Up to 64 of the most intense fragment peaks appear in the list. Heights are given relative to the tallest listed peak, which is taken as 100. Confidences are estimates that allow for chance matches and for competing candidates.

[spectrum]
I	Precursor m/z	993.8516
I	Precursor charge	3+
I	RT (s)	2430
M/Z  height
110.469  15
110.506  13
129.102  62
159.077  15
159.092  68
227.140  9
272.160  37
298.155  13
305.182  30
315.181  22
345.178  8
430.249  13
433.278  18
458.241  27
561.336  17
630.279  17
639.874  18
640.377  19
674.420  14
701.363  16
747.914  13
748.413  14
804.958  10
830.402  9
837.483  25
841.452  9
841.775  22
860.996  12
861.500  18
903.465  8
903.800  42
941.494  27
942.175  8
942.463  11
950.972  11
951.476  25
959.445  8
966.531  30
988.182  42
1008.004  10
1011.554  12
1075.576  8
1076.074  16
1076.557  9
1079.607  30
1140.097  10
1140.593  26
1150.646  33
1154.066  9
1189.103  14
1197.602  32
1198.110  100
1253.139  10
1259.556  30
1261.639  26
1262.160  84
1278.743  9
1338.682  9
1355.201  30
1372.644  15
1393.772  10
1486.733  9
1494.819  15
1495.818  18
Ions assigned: y3+ at 305.182, y4+ at 433.278, y5+ at 561.336, y6+ at 674.420, y7+ at 837.483, y8+ at 966.531, y9+ at 1079.607, y10+ at 1150.646, y11+ at 1278.743, y11++ at 639.874, y12+ at 1393.772, y13+ at 1494.819, y13++ at 747.914, y15++ at 860.996, y19++ at 1075.576, y20++ at 1140.097, y21++ at 1197.602, y22++ at 1261.639, y23+++ at 903.465, b2+ at 159.077, b3+ at 272.160, b4+ at 458.241, b6+ at 701.363, b7+ at 830.402, b8+ at 959.445, b11+ at 1259.556, b11++ at 630.279, b12+ at 1372.644, b17++ at 950.972, y1-H2O+ at 129.102, y21-NH3++ at 1189.103, y22-NH3++ at 1253.139, b17-NH3++ at 942.463, prec-NH3+++ at 988.182, internal WK at 315.181, internal TDK at 345.178, immonium W at 159.092, y11++ M+1 at 640.377, y13++ M+1 at 748.413, y15++ M+1 at 861.500, y19++ M+1 at 1076.074, y20++ M+1 at 1140.593, y13+ M+1 at 1495.818
Best hit: SALWKDEENADIITDKAIEYIQKSAK (99%)
Modifications: none
Error: +3.1 ppm
Matched intensity: 65%
Bond coverage: 20 of 25
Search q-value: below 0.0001
Protein match: Sulfatase (Amuc_0121, B2ULS2)
Protein's organism: Akkermansia muciniphila
Observed mass: 2978.533 Da
Stretches of unproven order: S1-A2, N9-D11, S24-K26

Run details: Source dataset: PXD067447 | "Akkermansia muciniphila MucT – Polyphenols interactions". Organism of origin: Akkermansia muciniphila ATCC BAA-835. Conditions of this sample: strain: MucT (ATCC BAA-835); material: cells; medium: basal medium; treatment: vehicle control; time: 21 h. Digestion: trypsin. The fragmentation method was HCD, and the measurements were made on Orbitrap Exploris 480.